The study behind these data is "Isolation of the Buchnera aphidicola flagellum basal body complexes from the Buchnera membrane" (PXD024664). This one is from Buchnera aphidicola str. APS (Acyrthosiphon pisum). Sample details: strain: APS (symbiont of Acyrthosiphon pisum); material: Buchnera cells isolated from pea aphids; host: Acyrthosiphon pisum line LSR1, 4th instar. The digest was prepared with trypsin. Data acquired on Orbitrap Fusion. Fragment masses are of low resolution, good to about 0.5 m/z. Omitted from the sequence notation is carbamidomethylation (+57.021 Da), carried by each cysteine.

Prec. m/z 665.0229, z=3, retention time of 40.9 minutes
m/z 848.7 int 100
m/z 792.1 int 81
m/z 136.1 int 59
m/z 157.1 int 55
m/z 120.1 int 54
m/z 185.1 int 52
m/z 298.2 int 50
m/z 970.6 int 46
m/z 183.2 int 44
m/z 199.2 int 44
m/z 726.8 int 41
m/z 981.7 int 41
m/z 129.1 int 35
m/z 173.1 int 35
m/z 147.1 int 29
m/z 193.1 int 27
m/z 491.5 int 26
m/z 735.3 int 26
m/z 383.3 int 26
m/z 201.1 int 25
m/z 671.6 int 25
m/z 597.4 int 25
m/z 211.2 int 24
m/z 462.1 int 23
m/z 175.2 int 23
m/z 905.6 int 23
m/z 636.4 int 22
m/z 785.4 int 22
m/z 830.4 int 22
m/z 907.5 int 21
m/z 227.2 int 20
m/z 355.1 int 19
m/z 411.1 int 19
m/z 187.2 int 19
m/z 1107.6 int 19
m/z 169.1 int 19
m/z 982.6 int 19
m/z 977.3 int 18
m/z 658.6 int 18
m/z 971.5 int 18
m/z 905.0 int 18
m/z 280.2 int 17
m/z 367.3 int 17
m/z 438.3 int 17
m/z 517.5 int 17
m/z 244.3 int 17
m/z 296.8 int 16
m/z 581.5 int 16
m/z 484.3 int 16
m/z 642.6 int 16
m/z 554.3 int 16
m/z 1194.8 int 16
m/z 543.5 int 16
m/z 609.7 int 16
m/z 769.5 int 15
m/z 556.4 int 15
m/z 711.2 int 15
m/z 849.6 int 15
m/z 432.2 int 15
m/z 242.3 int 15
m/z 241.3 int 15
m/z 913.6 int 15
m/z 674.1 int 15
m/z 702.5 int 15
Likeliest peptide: SPIIIQFSHGGASFIAGYK
Probability correct: 0.99
Other candidates: nothing close
Theoretical neutral mass: 1992.0469 Da | Precursor error: -0.0 ppm | Explained intensity: 50% | From protein: Fructose-bisphosphate aldolase class 2 (fbaA, P57526)
Peak assignments: [(120.1, "imm(F)"), (129.1, "y1-H2O"), (136.1, "imm(Y)"), (147.1, "y1"), (157.1, "a2"), (185.1, "b2"), (280.2, "b3-H2O"), (298.2, "b3"), (367.3, "y3"), (383.3, "a4"), (411.1, "b4"), (438.3, "y4"), (554.3, "y11 2+"), (671.6, "y13 2+"), (735.3, "y14 2+"), (769.5, "b15-H2O 2+"), (785.4, "y7"), (792.1, "y15 2+"), (848.7, "y16 2+"), (905.0, "y17 2+"), (913.6, "y9"), (970.6, "y10"), (971.5, "y10 13C"), (1107.6, "y11"), (1194.8, "y12")]